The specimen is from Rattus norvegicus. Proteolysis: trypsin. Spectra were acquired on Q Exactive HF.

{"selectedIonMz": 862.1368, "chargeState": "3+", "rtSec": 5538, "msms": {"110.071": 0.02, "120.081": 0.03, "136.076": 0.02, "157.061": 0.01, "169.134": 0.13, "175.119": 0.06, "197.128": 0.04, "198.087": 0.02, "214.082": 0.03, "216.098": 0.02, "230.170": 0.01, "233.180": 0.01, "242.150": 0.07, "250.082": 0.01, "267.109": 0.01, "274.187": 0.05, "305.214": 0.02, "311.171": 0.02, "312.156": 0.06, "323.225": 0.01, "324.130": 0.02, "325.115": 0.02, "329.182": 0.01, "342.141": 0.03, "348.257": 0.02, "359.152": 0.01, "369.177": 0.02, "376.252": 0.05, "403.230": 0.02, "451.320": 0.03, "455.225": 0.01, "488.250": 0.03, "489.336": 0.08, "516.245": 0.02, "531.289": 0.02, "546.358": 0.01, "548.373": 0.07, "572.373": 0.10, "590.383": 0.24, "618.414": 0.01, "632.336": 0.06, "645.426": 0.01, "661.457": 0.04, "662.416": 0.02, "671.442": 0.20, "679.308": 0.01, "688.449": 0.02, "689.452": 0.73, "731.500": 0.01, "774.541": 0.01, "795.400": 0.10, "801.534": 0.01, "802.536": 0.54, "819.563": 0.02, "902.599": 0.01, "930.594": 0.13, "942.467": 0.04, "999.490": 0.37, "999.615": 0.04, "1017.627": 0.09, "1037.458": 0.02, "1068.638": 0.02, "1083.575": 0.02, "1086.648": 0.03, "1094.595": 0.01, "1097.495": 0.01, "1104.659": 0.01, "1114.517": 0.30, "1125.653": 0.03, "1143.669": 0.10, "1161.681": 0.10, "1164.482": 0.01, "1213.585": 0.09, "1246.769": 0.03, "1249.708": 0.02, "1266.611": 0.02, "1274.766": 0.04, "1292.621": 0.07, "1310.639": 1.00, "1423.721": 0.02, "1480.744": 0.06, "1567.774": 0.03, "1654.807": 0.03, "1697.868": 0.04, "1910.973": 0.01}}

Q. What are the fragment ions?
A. 120.081 is imm. F, 136.076 is imm. Y, 169.134 is internal PV-CO, 175.119 is y1, 197.128 is internal PV, 198.087 is internal QS-H2O, 216.098 is internal QS, 242.150 is internal LQ, 274.187 is y2, 305.214 is tag ion, 311.171 is internal LQS-H2O, 312.156 is internal PVD, 329.182 is internal LQS, 348.257 is a1, 369.177 is internal PVDG, 376.252 is b1, 403.230 is y3, 489.336 is b2, 516.245 is internal PVDGF, 531.289 is y4, 572.373 is b3-H2O, 590.383 is b3, 632.336 is y5, 661.457 is a4, 671.442 is b4-H2O, 679.308 is internal PVDGFY, 689.452 is b4, 774.541 is a5, 795.400 is y6, 802.536 is b5, 902.599 is a6, 930.594 is b6, 942.467 is y7, 999.490 is y8, 999.615 is b7-H2O, 1017.627 is b7, 1086.648 is b8-H2O, 1097.495 is y9-NH3, 1104.659 is b8, 1114.517 is y9, 1143.669 is b9-H2O, 1161.681 is b9, 1213.585 is y10, 1246.769 is a10, 1274.766 is b10, 1292.621 is y11-H2O, 1310.639 is y11, 1423.721 is y12, 1480.744 is y13, 1567.774 is y14, 1654.807 is y15

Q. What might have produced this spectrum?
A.
1) (+304.21)-AITVLQSSGLPVDGFYTQEVR	99%

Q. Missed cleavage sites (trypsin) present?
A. The peptide contains none.